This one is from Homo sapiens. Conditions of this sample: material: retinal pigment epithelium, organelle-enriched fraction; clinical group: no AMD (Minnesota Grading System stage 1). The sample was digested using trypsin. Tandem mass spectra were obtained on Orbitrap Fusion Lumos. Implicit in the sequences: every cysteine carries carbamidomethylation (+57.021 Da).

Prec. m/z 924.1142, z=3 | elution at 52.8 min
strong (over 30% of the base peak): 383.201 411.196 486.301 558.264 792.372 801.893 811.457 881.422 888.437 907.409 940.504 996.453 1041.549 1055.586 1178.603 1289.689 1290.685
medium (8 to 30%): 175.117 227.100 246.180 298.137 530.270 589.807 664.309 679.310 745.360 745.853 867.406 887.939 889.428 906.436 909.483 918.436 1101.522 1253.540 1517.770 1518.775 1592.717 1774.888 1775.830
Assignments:
811.457	y7
1041.549	y9
1178.603	y10
996.453	b10
486.301	y4
940.504	y8
888.437	y15²⁺+i
907.409	b17-NH3²⁺
887.939	y15²⁺
1518.775	y13+i
227.100	int PE
1517.770	y13
1774.888	y15
867.406	b9
175.117	y1
589.807	y10²⁺
1592.717	b15
918.436	p-NH3³⁺
1253.540	b12
298.137	int PEA
Proposed sequence: KPEASGPEAEPCPELHTEPVEPLTR
Confidence: 90%
Modifications: only the fixed ones
Monoisotopic mass: 2769.3280 Da
Matched intensity: 50%
Bond coverage: 9 of 24
Protein: WD repeat-containing protein 91 (WDR91, A4D1P6)
Location: 355-379
Precursor neutral mass: 2769.321 Da